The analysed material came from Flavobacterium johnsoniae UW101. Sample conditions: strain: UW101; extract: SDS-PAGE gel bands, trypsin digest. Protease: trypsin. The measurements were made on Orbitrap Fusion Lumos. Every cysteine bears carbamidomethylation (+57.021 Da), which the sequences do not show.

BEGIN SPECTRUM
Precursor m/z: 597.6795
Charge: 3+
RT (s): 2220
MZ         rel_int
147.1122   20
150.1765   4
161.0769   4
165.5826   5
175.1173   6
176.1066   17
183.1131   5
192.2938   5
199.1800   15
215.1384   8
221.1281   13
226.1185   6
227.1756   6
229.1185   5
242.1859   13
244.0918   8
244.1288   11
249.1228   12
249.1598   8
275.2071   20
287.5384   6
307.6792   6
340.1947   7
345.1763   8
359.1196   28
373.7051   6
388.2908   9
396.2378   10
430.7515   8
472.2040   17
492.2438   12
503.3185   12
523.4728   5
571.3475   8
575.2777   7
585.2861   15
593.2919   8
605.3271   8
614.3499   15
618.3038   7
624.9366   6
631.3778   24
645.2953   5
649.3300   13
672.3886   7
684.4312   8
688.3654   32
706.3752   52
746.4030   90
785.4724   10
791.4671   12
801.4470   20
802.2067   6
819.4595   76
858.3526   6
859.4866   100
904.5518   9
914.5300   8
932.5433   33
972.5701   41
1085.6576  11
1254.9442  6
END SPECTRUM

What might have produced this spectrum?
FTDKTILLLDQDLKK - high

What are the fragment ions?
147.1122 -> y1 | 199.1800 -> internal IL-CO | 215.1384 -> internal TI | 221.1281 -> a2 | 227.1756 -> internal IL | 229.1185 -> internal LD | 242.1859 -> internal LK | 244.0918 -> internal DQ | 244.1288 -> internal DK | 249.1228 -> b2 | 275.2071 -> y2 | 307.6792 -> y5-NH3++ | 345.1763 -> b6-NH3++ | 359.1196 -> internal DQD | 373.7051 -> y6++ | 388.2908 -> y3 | 472.2040 -> internal LDQD | 492.2438 -> b4 | 503.3185 -> y4 | 575.2777 -> b5-H2O | 593.2919 -> b5 | 614.3499 -> y5-NH3 | 631.3778 -> y5 | 688.3654 -> b6-H2O | 706.3752 -> b6 | 746.4030 -> y6 | 791.4671 -> a7 | 801.4470 -> b7-H2O | 819.4595 -> b7 | 859.4866 -> y7 | 904.5518 -> a8 | 914.5300 -> b8-H2O | 932.5433 -> b8 | 972.5701 -> y8 | 1085.6576 -> y9

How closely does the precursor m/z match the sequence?
Theoretical m/z 597.6803; mass error -1.3 ppm.

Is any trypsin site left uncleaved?
Cleavage did not occur after K4 and K14; the total is 2.